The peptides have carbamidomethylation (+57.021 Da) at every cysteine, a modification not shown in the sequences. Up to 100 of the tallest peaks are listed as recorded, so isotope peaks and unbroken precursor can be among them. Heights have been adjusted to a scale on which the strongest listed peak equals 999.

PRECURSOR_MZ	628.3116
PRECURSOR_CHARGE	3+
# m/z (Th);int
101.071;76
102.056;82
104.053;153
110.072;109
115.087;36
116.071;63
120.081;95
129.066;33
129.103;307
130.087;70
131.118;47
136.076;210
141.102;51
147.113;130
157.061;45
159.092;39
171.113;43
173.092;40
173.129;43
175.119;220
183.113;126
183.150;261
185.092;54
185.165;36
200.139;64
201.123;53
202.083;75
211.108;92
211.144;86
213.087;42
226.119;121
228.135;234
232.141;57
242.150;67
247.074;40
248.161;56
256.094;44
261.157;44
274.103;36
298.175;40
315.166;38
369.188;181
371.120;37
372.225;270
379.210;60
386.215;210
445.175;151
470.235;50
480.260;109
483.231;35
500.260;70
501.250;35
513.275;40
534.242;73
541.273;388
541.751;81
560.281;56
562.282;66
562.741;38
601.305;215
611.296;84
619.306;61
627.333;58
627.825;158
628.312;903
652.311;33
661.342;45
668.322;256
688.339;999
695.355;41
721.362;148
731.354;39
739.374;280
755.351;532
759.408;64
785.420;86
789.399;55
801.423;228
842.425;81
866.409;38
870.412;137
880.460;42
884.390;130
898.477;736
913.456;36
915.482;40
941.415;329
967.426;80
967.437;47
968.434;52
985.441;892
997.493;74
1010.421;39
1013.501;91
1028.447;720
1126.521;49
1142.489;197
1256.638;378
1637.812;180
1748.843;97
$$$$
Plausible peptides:
1. RPDTAPTMDPISTNPNR (high)
Mods: none | Calculated mass: 1881.9003 Da | Precursor error: +6.7 ppm | Matched intensity: 46% | Bond coverage: 12 of 16 | From protein: Probable eukaryotic initiation factor 4A (Tb09.211.3510, Q38DF6) | Protein positions: 222-238 | Observed mass: 1881.913 Da | Residues whose order the peaks leave open: R1-D3, P6-T7, P15-N16
Interpreted peaks:
- 104.053: M immonium
- 175.119: y1
- 298.175: int PIS
- 369.188: b3
- 386.215: y3
- 445.175: int PTMD
- 470.235: b4
- 483.231: y4-NH3
- 500.260: y4
- 513.275: a5
- 541.273: b5
- 541.751: b10^2
- 601.305: y5
- 628.312: parent^3
- 688.339: y6
- 721.362: b7-H2O
- 739.374: b7
- 801.423: y7
- 842.425: a8
- 870.412: b8
- 880.460: y8-H2O
- 898.477: y8
- 967.426: b9-H2O
- 968.434: b9-H2O+i
- 985.441: b9
- 1013.501: y9

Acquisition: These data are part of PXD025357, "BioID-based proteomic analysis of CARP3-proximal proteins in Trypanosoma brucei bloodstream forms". The biological source of the sample is Trypanosoma brucei. The study asks which proteins lie close to the flagellar tip protein CARP3, which is needed for social motility and tsetse fly salivary gland colonization in Trypanosoma brucei. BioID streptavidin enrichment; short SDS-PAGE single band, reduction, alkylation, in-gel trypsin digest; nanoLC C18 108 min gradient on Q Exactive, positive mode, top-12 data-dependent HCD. Sample details: material: cells; time: bloodstream form. Digestion: trypsin. The data come from Q Exactive. Fragments with a clear isotope pattern were recalculated as singly charged ions.